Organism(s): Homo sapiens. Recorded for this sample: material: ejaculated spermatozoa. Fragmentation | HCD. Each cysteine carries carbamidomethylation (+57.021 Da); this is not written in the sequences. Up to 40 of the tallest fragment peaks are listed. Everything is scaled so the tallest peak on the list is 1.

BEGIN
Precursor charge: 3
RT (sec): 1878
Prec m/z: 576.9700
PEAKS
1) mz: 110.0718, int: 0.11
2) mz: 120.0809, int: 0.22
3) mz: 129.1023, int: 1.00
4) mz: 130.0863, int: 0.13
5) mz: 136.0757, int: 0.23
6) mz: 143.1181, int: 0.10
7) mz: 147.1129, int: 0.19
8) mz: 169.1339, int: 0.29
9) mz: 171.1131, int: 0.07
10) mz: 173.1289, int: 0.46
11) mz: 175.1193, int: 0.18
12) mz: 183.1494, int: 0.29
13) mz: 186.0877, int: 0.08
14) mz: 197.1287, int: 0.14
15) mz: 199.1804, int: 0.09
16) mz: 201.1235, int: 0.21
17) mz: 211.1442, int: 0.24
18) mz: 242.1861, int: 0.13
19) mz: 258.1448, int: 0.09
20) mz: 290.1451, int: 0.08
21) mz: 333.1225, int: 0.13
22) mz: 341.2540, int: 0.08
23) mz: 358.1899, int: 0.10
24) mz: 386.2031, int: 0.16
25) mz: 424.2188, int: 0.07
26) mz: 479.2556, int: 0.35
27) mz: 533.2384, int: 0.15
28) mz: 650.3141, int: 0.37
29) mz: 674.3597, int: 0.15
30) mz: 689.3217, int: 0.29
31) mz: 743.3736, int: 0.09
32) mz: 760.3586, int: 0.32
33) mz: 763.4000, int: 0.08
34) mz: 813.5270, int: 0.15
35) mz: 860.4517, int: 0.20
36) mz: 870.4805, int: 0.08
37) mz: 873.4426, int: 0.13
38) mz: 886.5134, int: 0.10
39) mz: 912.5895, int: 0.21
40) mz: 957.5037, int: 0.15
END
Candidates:
  SLGQM(ox)PIIIAGNDQQK (confident)
Formula: C73H125N21O25S | Theoretical neutral mass: 1727.8876 Da | Precursor error: +0.3 ppm | Intensity explained: 44% | Backbone bonds with an ion: 9 of 15 | Source protein: Medium-chain specific acyl-CoA dehydrogenase, mitochondrial (ACADM, P11310) | Position in protein: 127-142 | Neutral mass: 1727.888 Da | Order taken from the database: S1-L2, P6-I7, G11-Q15
Annotation: {"y1-18": 129.10, "a2": 173.13, "y7": 760.36, "y6": 689.32, "b2": 201.12, "y1": 147.11, "b4": 386.20, "b5": 533.24, "int(GQM(ox))": 333.12, "y8": 873.44, "y1-17": 130.09, "b7": 743.37, "b3": 258.14}